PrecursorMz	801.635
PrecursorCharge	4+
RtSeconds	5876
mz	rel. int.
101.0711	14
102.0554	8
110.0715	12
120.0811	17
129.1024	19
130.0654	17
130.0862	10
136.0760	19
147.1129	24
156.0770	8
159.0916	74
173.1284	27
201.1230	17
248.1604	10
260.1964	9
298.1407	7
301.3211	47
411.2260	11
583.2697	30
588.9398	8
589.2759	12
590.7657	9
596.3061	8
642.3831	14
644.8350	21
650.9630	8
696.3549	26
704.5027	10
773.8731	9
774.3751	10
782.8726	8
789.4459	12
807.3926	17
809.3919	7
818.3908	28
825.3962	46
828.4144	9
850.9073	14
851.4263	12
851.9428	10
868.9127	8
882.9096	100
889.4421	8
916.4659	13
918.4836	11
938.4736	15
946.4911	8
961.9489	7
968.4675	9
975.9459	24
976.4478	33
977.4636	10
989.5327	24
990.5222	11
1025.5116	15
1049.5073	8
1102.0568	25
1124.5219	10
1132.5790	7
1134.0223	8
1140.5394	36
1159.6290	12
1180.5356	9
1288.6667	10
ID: M[Oxidation]RPIGHDGYHPTSVAEWLDSIELGDYTK
Posterior probability: 98%
Other possibilities: none in contention
Modifications: oxidation on M1 | Theoretical neutral mass: 3202.5030 Da | Share of listed intensity explained: 63% | Bonds covered: 14 of 27 | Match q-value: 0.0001 | Source protein: Ankyrin repeat and sterile alpha motif domain-containing protein 1B (Anks1b, Q8BIZ1) | Protein positions: 875-902 | Protein's organism: Mus musculus | Neutral mass: 3202.511 Da
Ion assignments: y1 +K 147.1129, y2 +T 248.1604, y3 +Y 411.2260, y5 +GD 583.2697, y6 +L 696.3549, y7 +E 825.3962, y8 +I 938.4736, y9 +S 1025.5116, y10 +D 1140.5394, b10 1180.5356, b10^2 590.7657, b14^2 782.8726, b15^2 +A 818.3908, b16^2 +E 882.9096, b16^3 588.9398, b17^2 +W 975.9459, b17^3 650.9630, y1-H2O 129.1024, y1-NH3 130.0862, y7-H2O 807.3926, b14-H2O^2 773.8731, b15-H2O^2 809.3919, b20-H2O^2 1124.5219, internal-SI-CO 173.1284, internal-SI 201.1230, immonium E 102.0554, immonium H 110.0715, immonium Y 136.0760, immonium W 159.0916, b16^3 iso1 589.2759, b14-H2O^2 iso1 774.3751, b17^2 iso1 976.4478
Another precursor seems to contribute: DAQEGLAEFPDGLIK (2+, m/z 801.90): y2 260.1964, y6 642.3831, y7 789.4459, y9 989.5327, y11 1159.6290

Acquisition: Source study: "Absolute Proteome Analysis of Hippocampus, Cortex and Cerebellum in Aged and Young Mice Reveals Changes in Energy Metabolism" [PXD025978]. Derived from Mus musculus. The sample: strain: C57BL/10J; extract: SDS lysate, MED FASP LysC and trypsin digest. Proteolysis was carried out with trypsin. Instrument: Q Exactive HF; fragmentation: HCD.